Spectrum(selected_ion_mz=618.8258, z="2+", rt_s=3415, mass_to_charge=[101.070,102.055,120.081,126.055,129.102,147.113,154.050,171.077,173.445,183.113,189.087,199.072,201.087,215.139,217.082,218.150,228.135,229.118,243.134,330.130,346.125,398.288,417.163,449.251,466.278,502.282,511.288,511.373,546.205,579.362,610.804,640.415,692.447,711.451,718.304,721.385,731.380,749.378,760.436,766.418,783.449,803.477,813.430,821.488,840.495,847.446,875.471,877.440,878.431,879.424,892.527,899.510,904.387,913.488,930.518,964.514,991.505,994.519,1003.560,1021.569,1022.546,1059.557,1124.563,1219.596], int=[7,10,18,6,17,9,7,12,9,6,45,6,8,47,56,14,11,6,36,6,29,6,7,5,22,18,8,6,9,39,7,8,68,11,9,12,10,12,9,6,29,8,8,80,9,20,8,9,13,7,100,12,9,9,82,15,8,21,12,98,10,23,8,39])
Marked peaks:
* 847.45 = y7
* 994.52 = y8 +F
* 243.13 = b2 +IE
* 731.38 = b6
* 878.43 = b7 +M(+15.99)
* 991.51 = b8 +L
* 228.14 = y2-H2O
* 229.12 = y2-NH3
* 783.45 = y7-CH4SO
* 930.52 = y8-CH4SO
* 1059.56 = y9-CH4SO
* 215.14 = a2
* 101.07 = imm Q
* 102.06 = imm E
* 120.08 = imm F
First choice: IEFGQRM(+15.99)LQV - 0.90
Modified residues: oxidation on M7; Molecular formula: C54H89N15O16S; Calculated monoisotopic mass: 1235.6332 Da; Precursor error: +3.1 ppm; Matched intensity: 27%; Backbone bonds with an ion: 5 of 9; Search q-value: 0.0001; Source protein: WW domain-binding protein 2 (WBP2, Q969T9); Protein's organism: Homo sapiens; Measured neutral mass: 1235.637 Da; Order not shown by the fragments: I1-E2, G4-R6, Q9-V10
Likely co-fragmented peptide: SEEAEIIRKY/2 at m/z 619.33, with b2 217.08, b3 346.13, b4 417.16, y3 466.28, b5 546.21, y4 579.36, y5 692.45, y6 821.49, y7 892.53, y8 1021.57

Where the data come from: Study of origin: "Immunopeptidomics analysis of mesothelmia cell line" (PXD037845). The sample is from Homo sapiens. Cryomilled cells lysed in IGEPAL buffer; HLA-I complexes captured with W6/32 antibody, eluted with 10% acetic acid, RP-HPLC fractionated into 48 fractions concatenated to 10; nanoLC C18 Orbitrap Fusion DDA, HCD, no enzyme. Protease: none. Data were collected on Orbitrap Fusion.